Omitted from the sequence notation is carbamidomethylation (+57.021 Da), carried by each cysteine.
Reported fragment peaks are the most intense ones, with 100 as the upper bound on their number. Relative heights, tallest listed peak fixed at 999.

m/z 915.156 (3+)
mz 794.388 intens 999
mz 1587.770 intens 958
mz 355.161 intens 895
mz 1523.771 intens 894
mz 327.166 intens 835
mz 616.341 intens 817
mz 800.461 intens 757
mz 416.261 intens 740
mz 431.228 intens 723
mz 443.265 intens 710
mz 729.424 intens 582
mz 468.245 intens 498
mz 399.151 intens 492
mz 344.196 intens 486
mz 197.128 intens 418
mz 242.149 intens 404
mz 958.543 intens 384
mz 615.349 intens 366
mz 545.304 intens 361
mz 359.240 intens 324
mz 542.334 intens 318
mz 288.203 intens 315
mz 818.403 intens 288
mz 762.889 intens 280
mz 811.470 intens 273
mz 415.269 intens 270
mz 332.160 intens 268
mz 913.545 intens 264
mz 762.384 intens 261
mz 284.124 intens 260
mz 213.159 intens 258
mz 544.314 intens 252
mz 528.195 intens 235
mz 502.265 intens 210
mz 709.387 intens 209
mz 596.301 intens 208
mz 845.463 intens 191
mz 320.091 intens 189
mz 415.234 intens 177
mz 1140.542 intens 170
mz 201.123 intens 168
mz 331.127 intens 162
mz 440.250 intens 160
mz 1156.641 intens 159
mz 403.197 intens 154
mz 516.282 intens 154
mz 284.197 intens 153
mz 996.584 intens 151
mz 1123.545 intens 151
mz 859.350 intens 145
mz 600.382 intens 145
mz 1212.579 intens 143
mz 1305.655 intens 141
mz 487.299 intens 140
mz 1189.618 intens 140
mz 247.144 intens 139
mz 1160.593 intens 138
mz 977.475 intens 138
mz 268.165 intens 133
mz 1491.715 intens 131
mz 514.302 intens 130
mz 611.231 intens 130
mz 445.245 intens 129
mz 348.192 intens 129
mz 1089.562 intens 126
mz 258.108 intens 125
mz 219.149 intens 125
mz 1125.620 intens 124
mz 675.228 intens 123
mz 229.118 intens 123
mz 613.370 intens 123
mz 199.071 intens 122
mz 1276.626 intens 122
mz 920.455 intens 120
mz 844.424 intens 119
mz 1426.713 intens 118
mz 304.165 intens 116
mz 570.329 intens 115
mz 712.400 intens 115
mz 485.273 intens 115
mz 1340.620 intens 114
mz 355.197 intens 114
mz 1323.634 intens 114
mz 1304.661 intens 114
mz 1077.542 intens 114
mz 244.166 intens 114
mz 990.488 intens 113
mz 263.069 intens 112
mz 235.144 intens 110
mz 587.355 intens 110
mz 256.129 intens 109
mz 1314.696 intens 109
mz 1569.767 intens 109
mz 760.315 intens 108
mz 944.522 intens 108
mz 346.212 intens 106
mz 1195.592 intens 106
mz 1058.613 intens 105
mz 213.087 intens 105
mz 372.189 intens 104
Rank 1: VLW[Dioxidation]IAPVFVVPGEDEM[Oxidation]LALAEGALR
Probability correct: 90%
Chemical formula: C126H199N29O37S
Calculated monoisotopic mass: 2742.4302 Da
Backbone bonds with an ion: 18 of 24
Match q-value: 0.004
Species: Coprothermobacter proteolyticus
Neutral mass: 2742.446 Da
Order not fixed by the main ion series: V1-L2, P11-E13, E15-M16, L24-R25
Marked peaks: y2 = 288.203 | y3 = 359.240 | y4 = 416.261 | y5 = 545.304 | y6 = 616.341 | y7 = 729.424 | y8 = 800.461 | y9 = 913.545 | y11 = 1189.618 | y12 = 1304.661 | y15 = 1587.770 | y15++ = 794.388 | b2 = 213.159 | b3 = 431.228 | b4 = 544.314 | b5 = 615.349 | b6 = 712.400 | b7 = 811.470 | b8 = 958.543 | y10-CH4SO = 996.584 | y11-CH4SO = 1125.620 | y14-CH4SO = 1426.713 | y15-CH4SO = 1523.771 | y15-H2O = 1569.767 | y15-CH4SO++ = 762.384 | a5 = 587.355 | int GAL = 242.149 | int AEG = 258.108 | int APV = 268.165 | int PGE = 284.124 | int PVF = 344.196 | int VFV = 346.212 | int PGED = 399.151 | int W[Dioxidation]IA = 403.197 | int APVF = 415.234 | int PVFV = 443.265 | int LW[Dioxidation]I = 445.245 | int LW[Dioxidation]IA = 516.282 | int PGEDE = 528.195 | int PVFVV = 542.334 | int PGEDEM[Oxidation] = 675.228 | y15-CH4SO++ 13C = 762.889 | y12 13C = 1305.655

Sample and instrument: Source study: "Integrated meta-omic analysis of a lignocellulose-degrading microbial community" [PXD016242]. Peptides were generated by digestion with trypsin. The instrument was Q Exactive, and the fragmentation method was HCD.